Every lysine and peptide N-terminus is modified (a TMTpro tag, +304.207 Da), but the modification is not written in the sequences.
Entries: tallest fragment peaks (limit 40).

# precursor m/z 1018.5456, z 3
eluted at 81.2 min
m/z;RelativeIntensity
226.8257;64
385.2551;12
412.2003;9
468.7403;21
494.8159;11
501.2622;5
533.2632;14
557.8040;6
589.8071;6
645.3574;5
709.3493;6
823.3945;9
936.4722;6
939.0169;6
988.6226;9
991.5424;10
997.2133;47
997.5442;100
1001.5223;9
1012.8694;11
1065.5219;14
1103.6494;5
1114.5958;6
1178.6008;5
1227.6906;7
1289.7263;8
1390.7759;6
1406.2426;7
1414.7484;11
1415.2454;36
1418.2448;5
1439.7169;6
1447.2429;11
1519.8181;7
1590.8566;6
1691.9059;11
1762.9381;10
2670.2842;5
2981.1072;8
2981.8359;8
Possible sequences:
1. M(ox)EQNLELLATAETWDNGKPIR	99%
Modifications: oxidation on M1
Molecular formula: C121[13C]14H219N31[15N]4O42S
Calculated mass: 3052.6149 Da
Precursor mass error: +0.0 ppm
Matched intensity: 54%
Bond coverage: 14 of 20
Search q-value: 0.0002
Measured neutral mass: 3052.615 Da
Order taken from the database: M1-Q3, N16-K18, P19-R21
What each peak is: y_3 +PIR 385.2551; y_6 +NGK 988.6226; y_6^2+ 494.8159; y_7 +D 1103.6494; y_8 +W 1289.7263; y_9 +T 1390.7759; y_10 +E 1519.8181; y_11 +A 1590.8566; y_12 +T 1691.9059; y_13 +A 1762.9381; b_3 +M(ox)EQ 709.3493; b_4 +N 823.3945; b_5 +L 936.4722; b_6 +E 1065.5219; b_7 +L 1178.6008; b_6-CH4SO 1001.5223; b_8-CH4SO 1227.6906; p-CH4SO^3+ 997.2133; p-NH3^3+ 1012.8694; p-CH4SO^3+ isotope 997.5442

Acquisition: The protein sample was treated with trypsin for digestion. Acquired on Orbitrap Fusion Lumos.